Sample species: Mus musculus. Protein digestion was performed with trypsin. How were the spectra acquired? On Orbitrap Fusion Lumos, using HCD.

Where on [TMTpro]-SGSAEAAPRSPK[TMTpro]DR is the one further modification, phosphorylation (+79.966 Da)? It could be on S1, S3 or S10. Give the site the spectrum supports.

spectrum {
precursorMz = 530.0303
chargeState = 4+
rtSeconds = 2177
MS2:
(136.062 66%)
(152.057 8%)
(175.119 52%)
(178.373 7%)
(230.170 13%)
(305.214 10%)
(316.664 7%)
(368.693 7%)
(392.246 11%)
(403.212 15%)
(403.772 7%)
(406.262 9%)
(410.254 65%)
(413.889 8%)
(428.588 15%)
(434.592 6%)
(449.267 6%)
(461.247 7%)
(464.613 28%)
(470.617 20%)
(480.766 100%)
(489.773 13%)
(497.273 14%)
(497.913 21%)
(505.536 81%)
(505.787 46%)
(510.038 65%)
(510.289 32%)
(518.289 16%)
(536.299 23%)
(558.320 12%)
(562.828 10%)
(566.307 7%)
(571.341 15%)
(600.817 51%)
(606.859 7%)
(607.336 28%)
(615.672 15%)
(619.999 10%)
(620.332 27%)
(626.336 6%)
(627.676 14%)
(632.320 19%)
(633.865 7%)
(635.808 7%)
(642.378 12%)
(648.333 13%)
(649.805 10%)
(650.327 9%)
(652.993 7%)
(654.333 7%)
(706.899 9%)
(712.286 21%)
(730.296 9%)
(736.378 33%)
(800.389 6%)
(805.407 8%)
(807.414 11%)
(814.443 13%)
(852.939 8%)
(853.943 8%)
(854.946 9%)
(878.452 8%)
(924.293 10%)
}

The evidence from b4+ at 607.336, y7++ at 620.332 and b5+ at 736.378 fits S10 and not S3. Fits S10, not S1: b4+ at 607.336, y7++ at 620.332 and b5+ at 736.378. Modified at S10: [TMTpro]-SGSAEAAPRS[Phospho]PK[TMTpro]DR.

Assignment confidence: confident
Fragment matches: y1+ at 175.12; intact tag at 305.21; b1+ at 392.25; y4++ at 410.25; y7+++ at 413.89; b2+ at 449.27; y9+++ at 461.25; precursor-H3PO4++++ at 505.54; precursor-H3PO4++++ M+1 at 505.79; b3-H2O+ at 518.29; b3+ at 536.30; b9++ at 566.31; y7-H3PO4++ at 571.34; b10-H3PO4++ at 600.82; y8-H3PO4++ at 606.86; b4+ at 607.34; y7++ at 620.33; y9-H3PO4++ at 642.38; b13+++ at 648.33; b10++ at 649.81; y10-H3PO4++ at 706.90; b5+ at 736.38; b6+ at 807.41; y13-H3PO4++ at 814.44; b7+ at 878.45